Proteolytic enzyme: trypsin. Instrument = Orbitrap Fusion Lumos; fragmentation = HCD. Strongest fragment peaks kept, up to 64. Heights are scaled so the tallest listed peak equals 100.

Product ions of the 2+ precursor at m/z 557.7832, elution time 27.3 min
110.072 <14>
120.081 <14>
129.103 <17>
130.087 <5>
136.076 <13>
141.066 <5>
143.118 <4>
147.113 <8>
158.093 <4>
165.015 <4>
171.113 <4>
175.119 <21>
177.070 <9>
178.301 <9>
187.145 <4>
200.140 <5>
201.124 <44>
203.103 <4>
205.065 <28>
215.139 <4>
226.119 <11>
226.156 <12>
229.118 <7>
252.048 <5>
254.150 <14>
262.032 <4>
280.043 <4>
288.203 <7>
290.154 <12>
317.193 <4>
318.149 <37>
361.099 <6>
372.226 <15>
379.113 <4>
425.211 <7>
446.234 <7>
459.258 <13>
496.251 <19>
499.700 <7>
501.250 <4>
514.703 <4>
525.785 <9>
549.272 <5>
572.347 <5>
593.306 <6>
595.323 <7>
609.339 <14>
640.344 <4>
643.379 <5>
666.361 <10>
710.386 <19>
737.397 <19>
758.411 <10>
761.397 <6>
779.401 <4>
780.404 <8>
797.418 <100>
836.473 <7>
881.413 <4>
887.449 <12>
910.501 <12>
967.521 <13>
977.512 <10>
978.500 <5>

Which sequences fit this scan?
M[Oxidation]GISTIASYR (0.99)

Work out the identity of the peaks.
136.076 immonium Y | 141.066 b2-CH4SO | 143.118 internal GI-CO | 158.093 y1-NH3 | 171.113 internal GI | 175.119 y1 | 177.070 a2 | 187.145 internal TI-CO | 201.124 internal IS | 205.065 b2 | 215.139 internal TI | 254.150 b3-CH4SO | 290.154 a3 | 318.149 b3 | 425.211 y3 | 496.251 y4 | 525.785 parent-CH4SO 2+ | 549.272 parent-NH3 2+ | 609.339 y5 | 710.386 y6 | 779.401 y7-H2O | 797.418 y7 | 910.501 y8 | 967.521 y9

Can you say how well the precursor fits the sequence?
m/z calculated: 557.7817. Resulting error: +2.7 ppm.

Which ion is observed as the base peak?
It is y7 at m/z 797.418: the last 7 residues (STIASYR), charge 1+.

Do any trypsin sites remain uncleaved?
No missed cleavages.